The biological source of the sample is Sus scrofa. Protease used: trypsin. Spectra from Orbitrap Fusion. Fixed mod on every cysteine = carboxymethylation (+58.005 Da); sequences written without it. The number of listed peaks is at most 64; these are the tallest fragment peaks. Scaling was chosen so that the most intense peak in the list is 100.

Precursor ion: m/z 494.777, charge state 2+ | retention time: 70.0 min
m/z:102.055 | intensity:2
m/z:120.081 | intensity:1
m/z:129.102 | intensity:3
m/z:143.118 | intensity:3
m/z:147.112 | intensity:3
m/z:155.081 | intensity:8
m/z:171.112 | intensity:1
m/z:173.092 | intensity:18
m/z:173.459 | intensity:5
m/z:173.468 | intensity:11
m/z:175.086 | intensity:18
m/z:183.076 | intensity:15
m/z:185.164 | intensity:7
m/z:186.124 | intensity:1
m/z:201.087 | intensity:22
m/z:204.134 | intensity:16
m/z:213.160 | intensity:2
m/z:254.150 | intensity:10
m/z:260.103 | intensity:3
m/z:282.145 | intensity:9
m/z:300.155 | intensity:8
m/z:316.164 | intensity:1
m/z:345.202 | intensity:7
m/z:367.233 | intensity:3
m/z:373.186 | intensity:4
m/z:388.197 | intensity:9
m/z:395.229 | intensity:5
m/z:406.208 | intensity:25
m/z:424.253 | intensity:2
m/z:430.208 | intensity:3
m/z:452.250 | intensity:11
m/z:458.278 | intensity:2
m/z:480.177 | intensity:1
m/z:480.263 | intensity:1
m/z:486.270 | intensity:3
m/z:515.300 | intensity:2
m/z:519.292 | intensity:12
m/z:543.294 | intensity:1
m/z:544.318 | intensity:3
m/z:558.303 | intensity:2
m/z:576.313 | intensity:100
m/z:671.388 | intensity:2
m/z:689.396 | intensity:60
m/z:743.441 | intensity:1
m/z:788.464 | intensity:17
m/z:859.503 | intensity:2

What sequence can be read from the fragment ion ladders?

The neutral mass is 987.539 Da for the 2+ precursor at m/z 494.777.

y ions: C-terminus first, starting mass water plus a proton (19.018):
y1 147.112: +128.094 = K
y2 204.134: +57.022 = G
y 406.208: +202.074 = perhaps A + M, or D + S (order unknown)
y 519.292: +113.084 = L/I
y 576.313: +57.021 = G
y 689.396: +113.083 = L/I
y 788.464: +99.068 = V
y 859.503: +71.039 = A
MH+ minus the last y ion: 129.04 = E

The b ladder begins at 1.007 (a proton) and is read from the N-terminus:
b2 201.087: +200.080 = perhaps A + E (order unknown)
b3 300.155: +99.068 = V

Partial sequence: EAVLGL[202.074]GK. L is written for L/I.

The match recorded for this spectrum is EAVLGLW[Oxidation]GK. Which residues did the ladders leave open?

- W[Oxidation]: calculated 202.074, observed 202.074
The peptide's calculated mass is 987.539 Da.

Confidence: 90%
Marked peaks: y1 (147.112) | y2 (204.134) | y3 (406.208) | y4 (519.292) | y5 (576.313) | y6 (689.396) | y6^2 (345.202) | y7 (788.464) | y8 (859.503) | b2 (201.087) | b3 (300.155) | y1-18 (129.102) | y2-18 (186.124) | y3-18 (388.197) | b2-18 (183.076) | b3-18 (282.145) | b4-18 (395.229) | b5-18 (452.250) | a1 (102.055) | a2 (173.092) | int. AV-28 (143.118) | int. AV (171.112) | int. VL-28 (185.164) | int. VL (213.160) | int. W[Oxidation]G (260.103) | int. LW[Oxidation] (316.164) | int. GLW[Oxidation] (373.186) | int. GLW[Oxidation]G (430.208) | int. LGLW[Oxidation] (486.270)